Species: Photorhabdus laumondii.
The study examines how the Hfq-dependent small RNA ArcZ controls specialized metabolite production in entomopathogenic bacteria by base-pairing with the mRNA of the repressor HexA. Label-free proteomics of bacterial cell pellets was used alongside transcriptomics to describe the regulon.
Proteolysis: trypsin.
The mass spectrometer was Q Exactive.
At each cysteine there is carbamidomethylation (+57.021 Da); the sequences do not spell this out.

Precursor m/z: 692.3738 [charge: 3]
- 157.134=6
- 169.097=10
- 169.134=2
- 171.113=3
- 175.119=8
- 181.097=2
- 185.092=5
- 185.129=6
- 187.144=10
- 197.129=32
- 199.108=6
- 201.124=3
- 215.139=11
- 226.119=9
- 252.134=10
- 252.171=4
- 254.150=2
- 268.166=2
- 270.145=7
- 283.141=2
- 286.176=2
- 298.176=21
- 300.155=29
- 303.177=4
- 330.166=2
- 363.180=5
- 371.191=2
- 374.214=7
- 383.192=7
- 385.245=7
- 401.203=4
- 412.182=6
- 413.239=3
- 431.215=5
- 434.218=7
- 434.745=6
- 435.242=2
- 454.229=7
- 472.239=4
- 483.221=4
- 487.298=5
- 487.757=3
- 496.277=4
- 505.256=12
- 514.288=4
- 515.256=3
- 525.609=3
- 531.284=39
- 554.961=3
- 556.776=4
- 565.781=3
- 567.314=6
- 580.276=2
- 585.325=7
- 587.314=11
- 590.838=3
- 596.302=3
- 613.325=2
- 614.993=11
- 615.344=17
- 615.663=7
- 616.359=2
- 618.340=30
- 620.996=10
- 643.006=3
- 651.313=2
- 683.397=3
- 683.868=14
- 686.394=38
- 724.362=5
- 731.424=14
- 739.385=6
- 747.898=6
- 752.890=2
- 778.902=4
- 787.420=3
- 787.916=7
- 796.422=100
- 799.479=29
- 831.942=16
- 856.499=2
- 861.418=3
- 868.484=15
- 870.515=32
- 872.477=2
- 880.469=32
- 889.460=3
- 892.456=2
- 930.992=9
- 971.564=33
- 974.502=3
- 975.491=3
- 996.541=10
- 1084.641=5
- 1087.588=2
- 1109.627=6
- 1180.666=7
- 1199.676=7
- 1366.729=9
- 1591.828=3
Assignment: LTTPAPQGEALQHILAAGMR (99%)
PTMs: none; Elemental formula: C90H151N27O27S; Calculated monoisotopic mass: 2074.0993 Da; Backbone bonds with an ion: 16 of 19; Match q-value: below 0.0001; Protein: Putative NAD(P)H nitroreductase (GPY51_02340, A0A6L9JFI4); Protein positions: 16-35; Order not fixed by the main ion series: L1-T2, G8-E9, G18-M19
Peak identities: 169.097 [int PA]; 171.113 [int TP-28]; 175.119 [y1]; 181.097 [int TP-18]; 187.144 [a2]; 197.129 [b2-18]; 199.108 [int TP]; 215.139 [b2]; 226.119 [int PQ]; 252.134 [int TPA-18]; 270.145 [int TPA]; 283.141 [int PQG]; 298.176 [b3-18]; 363.180 [y3]; 371.191 [int TTPA]; 385.245 [a4]; 412.182 [int PQGE]; 413.239 [b4]; 434.218 [y4]; 434.745 [y8^2+]; 435.242 [y8^2+ isotope]; 483.221 [int PQGEA]; 505.256 [y5]; 580.276 [int PAPQGE]; 587.314 [y17^3+]; 590.838 [y11^2+]; 596.302 [int PQGEAL]; 618.340 [y6]; 620.996 [y18^3+]; 683.868 [y13^2+]; 731.424 [y7]; 739.385 [y14-17^2+]; 747.898 [y14^2+]; 787.420 [y15-18^2+]; 787.916 [y15-17^2+]; 796.422 [y15^2+]; 831.942 [y16^2+]; 868.484 [y8]; 880.469 [y17^2+]; 930.992 [y18^2+]; 996.541 [y9]; 1109.627 [y10]; 1180.666 [y11]; 1366.729 [y13]; 1591.828 [y15]
Probable co-eluting peptide: LADLTAIAQIAQR (2+), giving 185.129 [b2]; 300.155 [b3]; 303.177 [y2]; 374.214 [y3]; 487.298 [y4]; 514.288 [b5]; 585.325 [b6]; 686.394 [y6]; 799.479 [y7]; 870.515 [y8]; 971.564 [y9]; 1084.641 [y10]; 1199.676 [y11]